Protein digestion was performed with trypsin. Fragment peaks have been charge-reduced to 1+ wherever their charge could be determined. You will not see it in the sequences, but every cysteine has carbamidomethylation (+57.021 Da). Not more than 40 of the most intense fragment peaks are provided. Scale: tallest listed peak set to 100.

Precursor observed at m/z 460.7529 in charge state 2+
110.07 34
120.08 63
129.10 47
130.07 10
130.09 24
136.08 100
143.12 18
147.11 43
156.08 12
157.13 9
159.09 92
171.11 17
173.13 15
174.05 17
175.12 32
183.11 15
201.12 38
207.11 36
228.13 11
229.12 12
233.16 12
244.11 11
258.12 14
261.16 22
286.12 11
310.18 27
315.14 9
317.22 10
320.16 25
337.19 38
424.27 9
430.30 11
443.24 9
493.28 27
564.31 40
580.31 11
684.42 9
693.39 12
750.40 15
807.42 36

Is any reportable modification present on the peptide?
Yes. To be listed: oxidation to kynurenine on W7.

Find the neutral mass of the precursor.
Evaluating 2 × (m/z − 1.00728) gives 919.491 Da.

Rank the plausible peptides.
1. LGWAGVW(kyn)K, 90%

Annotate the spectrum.
ion	m/z
y1	147.11
y2	337.19
y4	493.28
y5	564.31
y6	750.40
y7	807.42
b2	171.11
y1-H2O	129.10
y1-NH3	130.09
y2-NH3	320.16
a2	143.12
internal AGV	228.13
internal GWA	315.14
W immonium	159.09

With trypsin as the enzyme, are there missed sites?
Zero.

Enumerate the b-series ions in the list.
b2.

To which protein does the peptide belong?
Phosphate carrier protein, mitochondrial (LOC118278624, A0A9R0E7A5, Spodoptera frugiperda), residues 298 to 305; number of other genes with the same peptide: 1.

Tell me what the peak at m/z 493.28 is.
What appears at m/z 493.28 is y4, namely the last 4 residues (GVWK), charge 1+.